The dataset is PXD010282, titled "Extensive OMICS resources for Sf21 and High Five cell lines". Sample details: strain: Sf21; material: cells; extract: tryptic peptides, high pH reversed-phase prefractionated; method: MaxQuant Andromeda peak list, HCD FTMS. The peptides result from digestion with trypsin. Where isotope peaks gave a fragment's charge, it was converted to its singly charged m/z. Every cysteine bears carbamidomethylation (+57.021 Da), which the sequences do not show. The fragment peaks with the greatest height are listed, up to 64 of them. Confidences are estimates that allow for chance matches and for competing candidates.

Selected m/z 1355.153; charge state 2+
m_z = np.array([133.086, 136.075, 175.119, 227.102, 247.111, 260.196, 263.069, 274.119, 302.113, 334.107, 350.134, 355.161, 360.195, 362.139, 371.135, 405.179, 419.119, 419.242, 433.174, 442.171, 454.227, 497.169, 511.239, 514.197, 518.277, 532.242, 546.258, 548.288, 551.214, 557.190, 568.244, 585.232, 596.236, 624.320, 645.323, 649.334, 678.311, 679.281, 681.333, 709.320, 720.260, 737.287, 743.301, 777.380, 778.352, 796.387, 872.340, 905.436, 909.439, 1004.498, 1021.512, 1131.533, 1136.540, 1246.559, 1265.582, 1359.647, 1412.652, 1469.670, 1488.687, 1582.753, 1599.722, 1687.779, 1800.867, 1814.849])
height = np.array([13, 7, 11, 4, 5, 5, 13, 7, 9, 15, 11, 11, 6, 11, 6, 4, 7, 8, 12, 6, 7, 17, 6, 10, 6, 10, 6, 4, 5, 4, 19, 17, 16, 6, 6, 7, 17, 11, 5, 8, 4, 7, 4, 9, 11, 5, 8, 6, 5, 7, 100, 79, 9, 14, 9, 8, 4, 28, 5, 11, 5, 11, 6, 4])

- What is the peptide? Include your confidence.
  1) YADM[+15.9949]VISLLAQELDPEQVCEELK: almost certain, 99%

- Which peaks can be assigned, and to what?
  y2 +LK	260.196
y4 +EE	518.277
y5 +C	678.311
y6 +V	777.380
y7 +Q	905.436
y9 +PE	1131.533
y10 +D	1246.559
y11 +L	1359.647
y12 +E	1488.687
y14 +AQ	1687.779
y15 +L	1800.867
b3 +YAD	350.134
b4 +M[+15.9949]	497.169
b5 +V	596.236
b6 +I	709.320
b8 +SL	909.439
y13-NH3	1599.722
b4-CH4SO	433.174
b5-CH4SO	532.242
b6-CH4SO	645.323
a5	568.244
internal ADM[+15.9949]	334.107
internal PEQ	355.161
internal M[+15.9949]VI	360.195
internal DM[+15.9949]V	362.139
internal CEE	419.119
internal PEQV	454.227
internal PEQVCE	743.301
Y immonium	136.075

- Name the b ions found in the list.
  b3, b4, b5, b6 and b8.

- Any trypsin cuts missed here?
  No site was missed.

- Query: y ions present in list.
  y2, y4, y5, y6, y7, y9, y10, y11, y12, y14 and y15.